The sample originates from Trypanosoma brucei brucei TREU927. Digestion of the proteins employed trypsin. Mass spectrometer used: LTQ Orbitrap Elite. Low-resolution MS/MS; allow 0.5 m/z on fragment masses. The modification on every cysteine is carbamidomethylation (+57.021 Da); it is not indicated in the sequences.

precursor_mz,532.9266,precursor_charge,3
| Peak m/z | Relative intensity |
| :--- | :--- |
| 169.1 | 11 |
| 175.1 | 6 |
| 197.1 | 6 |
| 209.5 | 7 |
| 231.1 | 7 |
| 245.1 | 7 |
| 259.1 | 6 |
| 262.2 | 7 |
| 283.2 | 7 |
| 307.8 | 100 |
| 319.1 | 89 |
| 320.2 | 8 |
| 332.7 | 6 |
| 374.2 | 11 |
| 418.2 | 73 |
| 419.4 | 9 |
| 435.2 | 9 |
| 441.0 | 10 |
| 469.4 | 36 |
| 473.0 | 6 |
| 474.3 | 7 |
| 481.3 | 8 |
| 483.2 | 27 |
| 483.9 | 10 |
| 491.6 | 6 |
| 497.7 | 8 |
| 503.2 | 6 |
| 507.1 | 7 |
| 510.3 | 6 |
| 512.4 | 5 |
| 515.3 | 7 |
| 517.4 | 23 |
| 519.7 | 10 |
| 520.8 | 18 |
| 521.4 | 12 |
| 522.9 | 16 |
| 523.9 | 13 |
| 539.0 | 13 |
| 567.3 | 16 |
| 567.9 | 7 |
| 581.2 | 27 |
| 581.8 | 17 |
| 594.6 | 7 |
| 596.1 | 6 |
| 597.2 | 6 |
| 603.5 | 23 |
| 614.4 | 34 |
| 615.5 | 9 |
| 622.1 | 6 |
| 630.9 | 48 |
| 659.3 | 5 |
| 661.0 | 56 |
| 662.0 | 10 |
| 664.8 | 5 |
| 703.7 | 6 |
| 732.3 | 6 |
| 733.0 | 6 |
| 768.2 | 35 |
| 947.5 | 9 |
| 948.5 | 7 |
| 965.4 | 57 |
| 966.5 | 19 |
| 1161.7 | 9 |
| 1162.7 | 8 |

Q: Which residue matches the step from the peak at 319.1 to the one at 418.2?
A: For a gap of 99.1, the match is valine (V), with residue mass 99.1.

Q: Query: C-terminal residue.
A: R = arginine.

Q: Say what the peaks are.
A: y1 (175.1); y2 (262.2); y3 (319.1); y4 (418.2); y5 (517.4); y6 (614.4); y6^2 (307.8); y9^2 (481.3); y10^2 (539.0); y11^2 (603.5); y12^2 (661.0); y12^3 (441.0); b4 (521.4); y2-NH3 (245.1); b3-H2O (374.2); b4-H2O (503.2); b8-H2O (965.4); b8-H2O^2 (483.2); b10-H2O^2 (581.2); b11-H2O^2 (630.9); y4 M+1 (419.4); y6 M+1 (615.5); b8-H2O M+1 (966.5)

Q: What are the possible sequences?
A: EFDEDHPLPVVGSR
Probability: 0.99

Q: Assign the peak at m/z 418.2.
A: m/z 418.2, ion y4, the last 4 residues (VGSR), charge 1+.

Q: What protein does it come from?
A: Large ribosomal subunit protein uL15/eL18 domain-containing protein (Tb05.6E7.1030, Q57U68), residues 56 to 69.

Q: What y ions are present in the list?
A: y1, y2, y3, y4, y5, y6, y9, y10, y11 and y12.

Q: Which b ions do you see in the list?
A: b4.